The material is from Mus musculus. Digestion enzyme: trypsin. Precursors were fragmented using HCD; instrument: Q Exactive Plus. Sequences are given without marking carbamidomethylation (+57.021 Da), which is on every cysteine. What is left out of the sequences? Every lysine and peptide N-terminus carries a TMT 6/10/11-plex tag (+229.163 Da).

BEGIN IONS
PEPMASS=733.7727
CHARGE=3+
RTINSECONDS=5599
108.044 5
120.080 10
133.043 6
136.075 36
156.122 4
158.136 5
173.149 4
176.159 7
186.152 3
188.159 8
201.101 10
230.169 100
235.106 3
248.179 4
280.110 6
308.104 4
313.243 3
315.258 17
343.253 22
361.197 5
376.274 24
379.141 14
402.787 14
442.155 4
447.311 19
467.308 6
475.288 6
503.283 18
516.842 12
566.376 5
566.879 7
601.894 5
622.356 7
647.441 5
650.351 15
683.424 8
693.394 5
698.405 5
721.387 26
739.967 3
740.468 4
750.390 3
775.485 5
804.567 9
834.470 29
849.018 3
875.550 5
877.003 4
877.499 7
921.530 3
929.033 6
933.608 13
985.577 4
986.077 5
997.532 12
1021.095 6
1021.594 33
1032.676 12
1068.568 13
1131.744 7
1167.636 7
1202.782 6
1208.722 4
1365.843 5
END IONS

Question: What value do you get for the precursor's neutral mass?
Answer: Using (m/z − 1.00728) × 3, the mass is 2198.296 Da.

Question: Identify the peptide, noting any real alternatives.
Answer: LCFALYAVVEKAK
P(correct): 0.99

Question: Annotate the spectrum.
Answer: 230.169 [tag ion] | 136.075 [Imm-Y] | 834.470 [b5] | 721.387 [b4] | 376.274 [y1] | 343.253 [b1] | 447.311 [y2] | 503.283 [b2] | 315.258 [a1] | 650.351 [b3] | 379.141 [internal CFA] | 402.787 [y3++] | 933.608 [y4] | 1068.568 [b7] | 516.842 [y5++] | 997.532 [b6] | 1032.676 [y5] | 120.080 [Imm-F] | 804.567 [y3] | 683.424 [y8++] | 1167.636 [b8] | 1131.744 [y6] | 566.879 [y6++ isotope] | 622.356 [a3] | 877.499 [b11++ isotope] | 467.308 [y4++] | 280.110 [internal CF-CO] | 475.288 [a2] | 133.043 [Imm-C(cam)] | 1202.782 [y7] | 929.033 [y12++] | 775.485 [y10++] | 1365.843 [y8] | 601.894 [y7++] | 566.376 [y6++] | 693.394 [a4] | 308.104 [internal CF] | 877.003 [b11++] | 740.468 [y9++ isotope] | 235.106 [internal YA] | 739.967 [y9++] | 849.018 [y11++]

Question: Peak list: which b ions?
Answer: b1, b2, b3, b4, b5, b6, b7, b8 and b11.

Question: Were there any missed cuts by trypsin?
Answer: After K11; 1 in total.